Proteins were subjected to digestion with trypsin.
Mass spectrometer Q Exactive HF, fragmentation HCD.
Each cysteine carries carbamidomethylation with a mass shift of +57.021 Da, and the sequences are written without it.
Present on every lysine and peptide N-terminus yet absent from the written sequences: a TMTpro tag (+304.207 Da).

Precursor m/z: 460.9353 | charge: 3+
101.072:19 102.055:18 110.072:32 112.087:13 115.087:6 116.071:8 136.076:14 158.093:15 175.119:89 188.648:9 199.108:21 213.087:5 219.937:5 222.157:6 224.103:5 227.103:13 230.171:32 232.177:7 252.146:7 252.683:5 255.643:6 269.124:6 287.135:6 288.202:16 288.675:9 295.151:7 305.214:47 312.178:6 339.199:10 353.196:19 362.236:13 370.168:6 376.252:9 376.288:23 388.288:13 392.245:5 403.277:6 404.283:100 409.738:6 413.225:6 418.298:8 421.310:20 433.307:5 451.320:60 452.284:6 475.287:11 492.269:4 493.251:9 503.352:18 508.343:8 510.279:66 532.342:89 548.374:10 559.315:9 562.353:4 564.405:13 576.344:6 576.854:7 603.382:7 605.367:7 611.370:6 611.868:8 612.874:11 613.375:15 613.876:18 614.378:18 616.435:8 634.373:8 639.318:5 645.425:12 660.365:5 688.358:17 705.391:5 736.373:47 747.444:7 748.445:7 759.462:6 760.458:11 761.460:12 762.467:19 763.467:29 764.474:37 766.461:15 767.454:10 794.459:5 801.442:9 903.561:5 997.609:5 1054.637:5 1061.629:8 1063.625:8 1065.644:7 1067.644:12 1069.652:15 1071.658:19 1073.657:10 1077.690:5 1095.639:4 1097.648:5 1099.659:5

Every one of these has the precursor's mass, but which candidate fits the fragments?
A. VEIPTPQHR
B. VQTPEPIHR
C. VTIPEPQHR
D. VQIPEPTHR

Choice D (VQIPEPTHR). Ion matches (b and y): 3 for A, 4 for B, 3 for C and 10 for D.

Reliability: 0.99
Labelled peaks:
mz,ion
101.072,Q immonium
102.055,E immonium
110.072,H immonium
112.087,R-NH3 immonium
158.093,y1-NH3
175.119,y1
255.643,y4 2+
295.151,y2-NH3
305.214,tag ion
312.178,y2
376.288,a1
404.283,b1
413.225,y3
492.269,y4-H2O
493.251,y4-NH3
510.279,y4
532.342,b2
639.318,y5
645.425,b3
736.373,y6